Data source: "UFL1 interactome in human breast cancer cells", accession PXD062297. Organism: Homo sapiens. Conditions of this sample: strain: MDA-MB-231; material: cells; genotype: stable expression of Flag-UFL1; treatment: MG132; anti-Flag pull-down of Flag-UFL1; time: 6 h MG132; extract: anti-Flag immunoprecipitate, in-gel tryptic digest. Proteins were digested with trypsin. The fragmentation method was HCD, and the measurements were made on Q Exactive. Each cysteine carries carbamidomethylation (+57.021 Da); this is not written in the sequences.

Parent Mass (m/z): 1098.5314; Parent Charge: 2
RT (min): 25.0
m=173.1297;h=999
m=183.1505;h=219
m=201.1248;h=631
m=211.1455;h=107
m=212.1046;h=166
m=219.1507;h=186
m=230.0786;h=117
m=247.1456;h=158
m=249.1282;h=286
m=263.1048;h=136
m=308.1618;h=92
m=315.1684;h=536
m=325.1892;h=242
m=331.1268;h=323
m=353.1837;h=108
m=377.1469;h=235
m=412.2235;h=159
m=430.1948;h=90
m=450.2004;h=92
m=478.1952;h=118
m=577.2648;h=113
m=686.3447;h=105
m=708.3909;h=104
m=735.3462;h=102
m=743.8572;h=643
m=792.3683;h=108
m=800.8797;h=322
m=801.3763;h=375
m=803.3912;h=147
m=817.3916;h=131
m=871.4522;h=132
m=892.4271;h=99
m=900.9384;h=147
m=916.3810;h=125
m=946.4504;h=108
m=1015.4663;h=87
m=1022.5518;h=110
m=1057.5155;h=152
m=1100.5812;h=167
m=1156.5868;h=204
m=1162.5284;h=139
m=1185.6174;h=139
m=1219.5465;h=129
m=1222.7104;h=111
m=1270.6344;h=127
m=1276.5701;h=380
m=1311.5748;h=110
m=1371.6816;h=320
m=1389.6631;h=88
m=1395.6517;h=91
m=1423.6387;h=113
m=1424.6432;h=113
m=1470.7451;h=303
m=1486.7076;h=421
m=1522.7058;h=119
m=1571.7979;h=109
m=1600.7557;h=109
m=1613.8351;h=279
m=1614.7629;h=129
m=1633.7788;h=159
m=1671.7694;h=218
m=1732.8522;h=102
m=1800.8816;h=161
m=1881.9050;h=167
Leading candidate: SINPLGGFVHYGEVTNDFVM 0.99
PTMs: none | Chemical formula: C100H146N24O30S | Calculated mass: 2195.0357 Da | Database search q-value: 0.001 | Protein match: Large ribosomal subunit protein uL3 (RPL3, P39023) | Position in protein: 313-332 | Organism: Homo sapiens | Termini: one end was not made by the enzyme | Residues the ladder does not order: S1-I2, G6-V9, G12-E13, N16-D17, V19-M20
Fragment matches:
* 173.13 = a2
* 201.12 = b2
* 249.13 = y2
* 315.17 = b3
* 325.19 = internal INP
* 331.13 = internal TND
* 377.15 = internal NDF
* 412.22 = b4
* 430.19 = internal VTND
* 478.20 = internal TNDF
* 686.34 = b13²⁺
* 892.43 = b17-NH3²⁺
* 900.94 = b17²⁺
* 1022.55 = b10
* 1185.62 = b11
* 1311.57 = y11
* 1371.68 = b13
* 1470.75 = b14
* 1571.80 = b15
* 1671.77 = y15
* 1800.88 = b17
* 1881.91 = y17